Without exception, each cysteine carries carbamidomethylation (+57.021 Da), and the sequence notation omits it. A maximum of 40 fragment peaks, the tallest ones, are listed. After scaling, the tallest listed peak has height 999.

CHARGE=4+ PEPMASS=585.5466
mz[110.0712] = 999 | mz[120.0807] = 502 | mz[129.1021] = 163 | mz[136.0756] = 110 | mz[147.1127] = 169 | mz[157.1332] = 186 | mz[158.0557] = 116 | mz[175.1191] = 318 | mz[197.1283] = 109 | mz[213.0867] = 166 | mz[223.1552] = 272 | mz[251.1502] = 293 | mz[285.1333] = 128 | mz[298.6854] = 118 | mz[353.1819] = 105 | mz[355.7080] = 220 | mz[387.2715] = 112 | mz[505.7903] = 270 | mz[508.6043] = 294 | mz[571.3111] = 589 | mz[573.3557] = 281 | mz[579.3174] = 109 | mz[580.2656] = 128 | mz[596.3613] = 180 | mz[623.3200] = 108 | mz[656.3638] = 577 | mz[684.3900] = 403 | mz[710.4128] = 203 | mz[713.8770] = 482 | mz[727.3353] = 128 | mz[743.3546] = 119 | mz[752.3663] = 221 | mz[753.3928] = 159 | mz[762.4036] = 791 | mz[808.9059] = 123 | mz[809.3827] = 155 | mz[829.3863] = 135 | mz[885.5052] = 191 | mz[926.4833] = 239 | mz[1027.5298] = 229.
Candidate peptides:
1) QLQEETSPDGIMTEALPPARR (prob. 0.90)
PTMs: none
Elemental formula: C98H163N29O35S
Theoretical neutral mass: 2338.1587 Da
Precursor mass error: -0.6 ppm
Bonds covered: 7 of 20
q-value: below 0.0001
Taxon: Mus musculus
Measured neutral mass: 2338.157 Da
Residues whose order the peaks leave open: Q1-S7, G10-I11, T13-L16, P17-R20
Labelled peaks: 762.40 y14++, 571.31 y10++, 656.36 y12++, 713.88 y13++, 175.12 y1, 508.60 y14+++, 505.79 y9++, 596.36 y5, 753.39 y14-H2O++, 298.69 y5++, 353.18 b3-NH3

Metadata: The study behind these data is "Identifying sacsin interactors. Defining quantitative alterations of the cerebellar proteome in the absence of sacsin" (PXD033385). Species listed for the study: Homo sapiens and Mus musculus. Sample details: strain: C57BL/6; material: cerebellum; genotype: wild type; extract: whole tissue lysate (8 M urea); method: Orbitrap Exploris 480. Peptides were produced with trypsin as the protease. Fragment ions were generated by HCD.